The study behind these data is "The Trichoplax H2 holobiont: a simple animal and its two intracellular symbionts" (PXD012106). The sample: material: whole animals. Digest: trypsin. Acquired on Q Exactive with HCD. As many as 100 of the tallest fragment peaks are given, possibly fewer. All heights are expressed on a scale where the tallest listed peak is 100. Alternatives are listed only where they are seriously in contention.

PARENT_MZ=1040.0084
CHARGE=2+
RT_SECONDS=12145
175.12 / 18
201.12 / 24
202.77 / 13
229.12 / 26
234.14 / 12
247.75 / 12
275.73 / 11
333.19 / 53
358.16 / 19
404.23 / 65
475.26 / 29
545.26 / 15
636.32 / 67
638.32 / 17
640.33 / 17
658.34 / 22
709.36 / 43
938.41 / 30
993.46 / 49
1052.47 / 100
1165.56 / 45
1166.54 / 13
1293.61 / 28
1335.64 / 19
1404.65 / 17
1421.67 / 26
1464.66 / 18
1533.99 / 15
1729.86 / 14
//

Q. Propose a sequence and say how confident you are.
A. GLSATDIQQINNDAYAASAR
Confidence: confident

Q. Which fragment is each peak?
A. 175.12 -> y1; 201.12 -> LS internal; 229.12 -> DI internal; 333.19 -> y3; 404.23 -> y4; 475.26 -> y5; 545.26 -> b6; 638.32 -> y6; 640.33 -> b7-H2O; 658.34 -> b7; 709.36 -> y7; 1052.47 -> y10; 1165.56 -> y11; 1293.61 -> y12; 1404.65 -> y13-NH3; 1421.67 -> y13

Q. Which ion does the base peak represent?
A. Peak m/z 1052.47 -> y10: the last 10 residues (NNDAYAASAR), charge 1+.